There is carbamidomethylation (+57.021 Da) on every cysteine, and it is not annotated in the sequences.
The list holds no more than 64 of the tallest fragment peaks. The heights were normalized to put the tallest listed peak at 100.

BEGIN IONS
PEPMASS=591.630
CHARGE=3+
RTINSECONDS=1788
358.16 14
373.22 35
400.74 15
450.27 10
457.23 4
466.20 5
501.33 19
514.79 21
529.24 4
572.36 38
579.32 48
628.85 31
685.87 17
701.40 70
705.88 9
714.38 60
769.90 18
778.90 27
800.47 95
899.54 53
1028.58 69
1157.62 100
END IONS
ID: DTEGNVEEVVEAKPTR
Posterior probability: 0.99
Also possible: none
Modifications: none | Chemical formula: C73H121N21O30 | Explained intensity: 94% | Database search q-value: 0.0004 | Measured neutral mass: 1771.868 Da | Residues whose order the peaks leave open: D1-T2, A12-K13, P14-R16
Peak labels:
1157.62	y10
800.47	y7
701.40	y6
1028.58	y9
714.38	y13^2+
899.54	y8
579.32	y10^2+
572.36	y5
373.22	y3
628.85	y11^2+
778.90	y14^2+
514.79	y9^2+
769.90	y14-18^2+
685.87	y12^2+
400.74	y7^2+
450.27	y8^2+
705.88	y13-17^2+
457.23	int VEEV

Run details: Organism(s): Arabidopsis thaliana. The protease used was trypsin. Tandem mass spectra were obtained on Q Exactive.